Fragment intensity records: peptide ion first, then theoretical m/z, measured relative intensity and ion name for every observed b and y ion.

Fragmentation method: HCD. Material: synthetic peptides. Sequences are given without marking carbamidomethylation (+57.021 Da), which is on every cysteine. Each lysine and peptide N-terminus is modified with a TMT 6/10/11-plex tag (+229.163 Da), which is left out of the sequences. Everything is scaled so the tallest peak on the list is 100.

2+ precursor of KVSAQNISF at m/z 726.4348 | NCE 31
166.0863 : 2 <y1>
253.1183 : 4 <y2>
422.7865 : 3 <b4^2>
486.8158 : 18 <b5^2>
543.8372 : 100 <b6^2>
587.4281 : 3 <b1>
600.3793 : 37 <b7^2>
643.8953 : 20 <b8^2>
686.4965 : 2 <b2>
773.5286 : 2 <b3>
844.5657 : 3 <b4>
972.6243 : 4 <b5>
1086.6671 : 8 <b6>
1199.7512 : 1 <b7>

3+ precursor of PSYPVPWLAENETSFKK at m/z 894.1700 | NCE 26
376.2757 : 38 <y1>
414.2550 : 31 <b2>
440.8047 : 6 <y3^2>
534.8445 : 12 <y5^2>
577.3184 : 75 <b3>
656.3873 : 19 <y7^2>
674.3711 : 19 <b4>
720.9086 : 6 <y8^2>
733.5336 : 12 <y2>
756.4271 : 19 <y9^2>
773.4395 : 100 <b5>
880.6021 : 6 <y3>
954.5352 : 38 <y12^2>
967.6341 : 12 <y4>
1052.5958 : 6 <y14^2>
1056.5715 : 19 <b7>
1068.6818 : 19 <y5>
1169.6556 : 6 <b8>
1197.7244 : 6 <y6>
1311.7672 : 12 <y7>
1440.8098 : 12 <y8>
1511.8469 : 12 <y9>

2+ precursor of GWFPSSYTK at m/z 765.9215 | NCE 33
287.1917 : 23 <b1>
376.2757 : 20 <y1>
456.2554 : 3 <y6^2>
473.2710 : 55 <b2>
477.3234 : 17 <y2>
529.7896 : 2 <y7^2>
620.3394 : 64 <b3>
640.3867 : 10 <y3>
717.3922 : 2 <b4>
727.4188 : 12 <y4>
804.4242 : 5 <b5>
814.4508 : 9 <y5>
891.4562 : 6 <b6>
911.5035 : 100 <y6>
1054.5195 : 7 <b7>
1058.5720 : 26 <y7>
1155.5673 : 6 <b8>
1244.6512 : 7 <y8>

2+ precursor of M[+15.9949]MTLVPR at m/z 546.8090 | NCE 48
175.1190 : 76 <y1>
272.1717 : 100 <y2>
371.2401 : 14 <y3>
377.2056 : 8 <b1>
484.3242 : 75 <y4>
508.2461 : 10 <b2>
585.3719 : 25 <y5>
609.2938 : 18 <b3>
716.4124 : 14 <y6>
722.3778 : 6 <b4>

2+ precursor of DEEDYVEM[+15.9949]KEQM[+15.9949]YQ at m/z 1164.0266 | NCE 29
147.0764 : 5 <y1>
310.1397 : 6 <y2>
345.1971 : 34 <b1>
457.1751 : 4 <y3>
474.2397 : 20 <b2>
585.2337 : 3 <y4>
603.2823 : 19 <b3>
718.3093 : 100 <b4>
807.3921 : 11 <b9^2>
862.8891 : 4 <y11^2>
871.9134 : 29 <b10^2>
881.3726 : 31 <b5>
935.9427 : 42 <b11^2>
980.4410 : 33 <b6>
1009.4604 : 33 <b12^2>
1071.5342 : 12 <y6>
1090.9921 : 57 <b13^2>
1109.4836 : 38 <b7>
1256.5190 : 4 <b8>
1347.6122 : 6 <y8>
1609.7439 : 8 <y10>

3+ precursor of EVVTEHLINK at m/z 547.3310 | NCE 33
359.2128 : 2 <b1>
376.2757 : 11 <y1>
427.2765 : 10 <y5^2>
458.2812 : 3 <b2>
462.7531 : 100 <b6^2>
490.3187 : 52 <y2>
519.2951 : 37 <b7^2>
542.3217 : 4 <y7^2>
557.3496 : 6 <b3>
575.8371 : 9 <b8^2>
603.4027 : 67 <y3>
632.8586 : 3 <b9^2>
641.3900 : 1 <y9^2>
658.3973 : 7 <b4>
716.4868 : 26 <y4>
787.4399 : 48 <b5>
853.5457 : 2 <y5>
924.4988 : 5 <b6>

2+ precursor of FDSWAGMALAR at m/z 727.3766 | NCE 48
175.1190 : 100 <y1>
246.1561 : 16 <y2>
345.1918 : 6 <y7^2>
359.2401 : 6 <y3>
377.2386 : 24 <b1>
430.2773 : 7 <y4>
492.2656 : 82 <b2>
579.2976 : 48 <b3>
618.3392 : 10 <y6>
689.3763 : 12 <y7>
765.3769 : 35 <b4>
836.4140 : 23 <b5>
875.4556 : 8 <y8>
893.4355 : 79 <b6>
962.4877 : 28 <y9>
1024.4760 : 12 <b7>
1077.5146 : 5 <y10>
1095.5131 : 4 <b8>

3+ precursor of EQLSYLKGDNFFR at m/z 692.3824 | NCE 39
175.1190 : 70 <y1>
322.1874 : 9 <y2>
359.2128 : 43 <b1>
469.2558 : 7 <y3>
487.2714 : 42 <b2>
556.8062 : 10 <y7^2>
583.2987 : 100 <y4>
600.3555 : 26 <b3>
613.3481 : 7 <y8^2>
660.9000 : 27 <b7^2>
687.3875 : 32 <b4>
689.4108 : 3 <b8^2>
694.8798 : 9 <y9^2>
698.3256 : 3 <y5>
738.3959 : 14 <y10^2>
746.9242 : 68 <b9^2>
755.3471 : 16 <y6>
794.9379 : 10 <y11^2>
803.9457 : 33 <b10^2>
850.4508 : 22 <b5>
858.9672 : 12 <y12^2>
877.4799 : 12 <b11^2>
951.0141 : 14 <b12^2>
963.5349 : 8 <b6>
1112.6050 : 3 <y7>
1225.6891 : 2 <y8>
1475.7844 : 2 <y10>

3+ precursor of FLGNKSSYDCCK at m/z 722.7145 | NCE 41
376.2757 : 51 <y1>
377.2386 : 100 <b1>
490.3227 : 34 <b2>
509.8261 : 10 <b5^2>
536.3064 : 26 <y2>
547.3442 : 14 <b3>
553.3422 : 11 <b6^2>
596.8582 : 12 <b7^2>
661.3871 : 21 <b4>
696.3370 : 93 <y3>
735.9033 : 38 <b9^2>
753.3783 : 6 <y8^2>
810.3997 : 8 <y9^2>
811.3640 : 30 <y4>
838.9105 : 20 <y10^2>
895.4525 : 19 <y11^2>
974.4273 : 19 <y5>
1061.4594 : 25 <y6>
1148.4913 : 32 <y7>
1470.7993 : 6 <b9>

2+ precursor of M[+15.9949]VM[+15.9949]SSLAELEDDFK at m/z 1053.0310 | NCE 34
376.2757 : 32 <y1>
377.2056 : 24 <b1>
476.2740 : 11 <b2>
523.3442 : 100 <y2>
623.3094 : 3 <b3>
638.3711 : 46 <y3>
710.3414 : 2 <b4>
753.3980 : 16 <y4>
797.3735 : 2 <b5>
882.4406 : 12 <y5>
910.4575 : 3 <b6>
981.4946 : 3 <b7>
995.5247 : 14 <y6>
1110.5372 : 2 <b8>
1124.5673 : 7 <y7>
1195.6044 : 9 <y8>
1308.6885 : 3 <y9>
1395.7205 : 4 <y10>
1482.7526 : 2 <y11>

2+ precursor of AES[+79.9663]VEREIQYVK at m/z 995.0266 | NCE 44
301.2073 : 57 <b1>
376.2757 : 100 <y1>
430.2499 : 54 <b2>
475.3441 : 34 <y2>
582.8505 : 5 <y7^2>
638.4075 : 24 <y3>
766.4661 : 14 <y4>
879.5501 : 11 <y5>
1008.5927 : 8 <y6>
1164.6938 : 7 <y7>

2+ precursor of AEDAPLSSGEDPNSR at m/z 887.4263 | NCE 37
175.1190 : 5 <y1>
262.1510 : 2 <y2>
301.2073 : 6 <b1>
430.2499 : 7 <b2>
473.2467 : 100 <y4>
545.2769 : 46 <b3>
616.3140 : 16 <b4>
713.3668 : 4 <b5>
774.3376 : 1 <y7>
826.4508 : 6 <b6>
861.3697 : 1 <y8>
913.4828 : 3 <b7>
948.4017 : 2 <y9>
1000.5148 : 1 <b8>
1057.5364 : 1 <b9>
1158.5386 : 7 <y11>
1186.5789 : 3 <b10>
1229.5757 : 12 <y12>
1301.6058 : 16 <b11>
1344.6027 : 2 <y13>
1473.6453 : 1 <y14>

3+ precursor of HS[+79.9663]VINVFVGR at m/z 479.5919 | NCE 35
175.1190 : 26 <y1>
184.1182 : 4 <b1^2>
232.1404 : 17 <y2>
239.6423 : 2 <y4^2>
267.6174 : 13 <b2^2>
317.1516 : 8 <b3^2>
331.2088 : 43 <y3>
367.2291 : 19 <b1>
373.6936 : 6 <b4^2>
430.7151 : 22 <b5^2>
452.2742 : 2 <y8^2>
478.2773 : 100 <y4>
534.2275 : 7 <b2>
577.3456 : 48 <y5>
633.2959 : 3 <b3>
691.3886 : 80 <y6>
746.3799 : 5 <b4>
804.4727 : 10 <y7>
860.4229 : 5 <b5>